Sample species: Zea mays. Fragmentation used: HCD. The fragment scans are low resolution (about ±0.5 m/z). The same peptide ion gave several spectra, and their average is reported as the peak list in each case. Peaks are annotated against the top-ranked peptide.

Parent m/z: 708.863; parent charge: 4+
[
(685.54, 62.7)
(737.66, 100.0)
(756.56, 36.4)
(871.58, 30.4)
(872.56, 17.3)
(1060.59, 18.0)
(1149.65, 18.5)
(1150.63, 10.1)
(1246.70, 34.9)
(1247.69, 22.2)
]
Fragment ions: 685.54: y6, 737.66: y13(2+) or b14(2+), 756.56: y7, 871.58: y8, 872.56: y8 13C, 1060.59: b11, 1149.65: y10, 1150.63: y10 13C, 1246.70: y11 or b12
Peptide call: EGAHTAVSHGLWLNIPDYDAPTQLVK
Estimated confidence: 90%
Alternatives: none close
Mods: none; Calculated monoisotopic mass: 2831.4242 Da; Share of listed intensity explained: 94%; Organism: Zea mays; Residues whose order the peaks leave open: E1-L11, W12-P16, D17-Y18, P21-K26